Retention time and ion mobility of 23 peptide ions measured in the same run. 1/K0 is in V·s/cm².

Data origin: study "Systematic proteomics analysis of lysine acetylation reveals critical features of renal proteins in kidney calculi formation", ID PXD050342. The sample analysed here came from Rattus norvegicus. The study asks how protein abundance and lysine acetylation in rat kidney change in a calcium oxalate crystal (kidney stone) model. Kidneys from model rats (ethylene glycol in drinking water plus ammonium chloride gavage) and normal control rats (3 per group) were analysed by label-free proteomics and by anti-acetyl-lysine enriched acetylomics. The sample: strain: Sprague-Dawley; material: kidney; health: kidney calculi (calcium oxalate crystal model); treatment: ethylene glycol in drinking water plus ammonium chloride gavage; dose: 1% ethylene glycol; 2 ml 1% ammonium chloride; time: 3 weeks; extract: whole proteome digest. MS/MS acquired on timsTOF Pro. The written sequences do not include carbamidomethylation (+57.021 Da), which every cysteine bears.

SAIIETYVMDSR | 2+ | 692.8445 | 52.9 min | 1.030
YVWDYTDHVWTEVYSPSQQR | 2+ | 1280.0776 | 72.0 min | 1.335
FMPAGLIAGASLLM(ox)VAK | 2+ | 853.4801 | 80.9 min | 1.167
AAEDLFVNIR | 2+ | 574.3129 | 56.0 min | 0.922
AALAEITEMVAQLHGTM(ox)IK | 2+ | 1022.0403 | 79.1 min | 1.334
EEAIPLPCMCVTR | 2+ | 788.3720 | 62.5 min | 1.058
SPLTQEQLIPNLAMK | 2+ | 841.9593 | 69.8 min | 1.133
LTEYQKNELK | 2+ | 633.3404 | 27.3 min | 1.017
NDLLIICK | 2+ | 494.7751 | 42.4 min | 0.847
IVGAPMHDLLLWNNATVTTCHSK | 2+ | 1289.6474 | 65.5 min | 1.307
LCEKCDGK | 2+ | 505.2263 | 6.1 min | 0.833
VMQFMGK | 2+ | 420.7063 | 28.8 min | 0.789
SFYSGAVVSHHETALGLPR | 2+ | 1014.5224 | 42.8 min | 1.275
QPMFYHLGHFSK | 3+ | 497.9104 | 36.6 min | 0.821
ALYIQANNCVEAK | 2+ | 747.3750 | 32.1 min | 1.058
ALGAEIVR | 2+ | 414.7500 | 26.3 min | 0.800
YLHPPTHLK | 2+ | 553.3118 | 14.1 min | 0.937
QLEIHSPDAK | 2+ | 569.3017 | 15.7 min | 0.929
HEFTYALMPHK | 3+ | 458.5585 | 32.4 min | 0.792
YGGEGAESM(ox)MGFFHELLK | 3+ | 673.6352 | 71.1 min | 0.942
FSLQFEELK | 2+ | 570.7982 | 63.4 min | 0.920
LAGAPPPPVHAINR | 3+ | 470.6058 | 26.5 min | 0.757
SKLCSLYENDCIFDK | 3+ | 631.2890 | 47.3 min | 0.854